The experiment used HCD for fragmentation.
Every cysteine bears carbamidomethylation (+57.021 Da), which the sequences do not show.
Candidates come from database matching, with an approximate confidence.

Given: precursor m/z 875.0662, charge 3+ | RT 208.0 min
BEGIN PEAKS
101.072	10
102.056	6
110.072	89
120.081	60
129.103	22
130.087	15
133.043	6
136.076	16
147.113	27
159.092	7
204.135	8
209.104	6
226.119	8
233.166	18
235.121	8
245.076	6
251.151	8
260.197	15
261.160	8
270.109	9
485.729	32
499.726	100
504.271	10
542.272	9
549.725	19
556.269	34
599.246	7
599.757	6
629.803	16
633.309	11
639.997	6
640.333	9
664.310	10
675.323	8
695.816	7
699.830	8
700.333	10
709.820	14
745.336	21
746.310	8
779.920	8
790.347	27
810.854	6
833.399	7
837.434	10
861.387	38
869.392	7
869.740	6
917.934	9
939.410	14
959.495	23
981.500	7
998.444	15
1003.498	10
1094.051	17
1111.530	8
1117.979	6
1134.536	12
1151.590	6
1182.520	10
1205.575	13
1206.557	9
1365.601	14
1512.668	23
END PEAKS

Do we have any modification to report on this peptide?
No modification to report.

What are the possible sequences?
#1 RFQQDDAHIFCAMEQIEDEIK (almost certain)

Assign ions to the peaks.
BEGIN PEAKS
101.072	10 [immonium Q]
102.056	6 [immonium E]
110.072	89 [immonium H]
120.081	60 [immonium F]
129.103	22 [y1-H2O]
130.087	15 [y1-NH3]
133.043	6 [immonium C(cam)]
136.076	16 [?]
147.113	27 [y1]
159.092	7 [?]
204.135	8 [?]
209.104	6 [int AH]
226.119	8 [?]
233.166	18 [int IF-CO]
235.121	8 [?]
245.076	6 [int ED]
251.151	8 [int HI]
260.197	15 [y2]
261.160	8 [int IF]
270.109	9 [?]
485.729	32 [?]
499.726	100 [b8 2+]
504.271	10 [y4]
542.272	9 [?]
549.725	19 [?]
556.269	34 [b9 2+]
599.246	7 [?]
599.757	6 [?]
629.803	16 [b10 2+]
633.309	11 [y5]
639.997	6 [?]
640.333	9 [?]
664.310	10 [?]
675.323	8 [b5]
695.816	7 [?]
699.830	8 [?]
700.333	10 [?]
709.820	14 [b11 2+]
745.336	21 [b12 2+]
746.310	8 [?]
779.920	8 [?]
790.347	27 [b6]
810.854	6 [b13 2+]
833.399	7 [?]
837.434	10 [?]
861.387	38 [b7]
869.392	7 [parent-NH3 3+]
869.740	6 [?]
917.934	9 [?]
939.410	14 [b15 2+]
959.495	23 [?]
981.500	7 [?]
998.444	15 [b8]
1003.498	10 [y8]
1094.051	17 [?]
1111.530	8 [b9]
1117.979	6 [b18 2+]
1134.536	12 [y9]
1151.590	6 [?]
1182.520	10 [?]
1205.575	13 [y10]
1206.557	9 [?]
1365.601	14 [y11]
1512.668	23 [y12]
END PEAKS

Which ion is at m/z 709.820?
m/z 709.820 is due to b11 2+, that is, the first 11 residues (RFQQDDAHIFC), charge 2+.

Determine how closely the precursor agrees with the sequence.
The computed m/z is 875.0687; the error is therefore -2.9 ppm.

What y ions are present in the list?
y1, y2, y4, y5, y8, y9, y10, y11 and y12.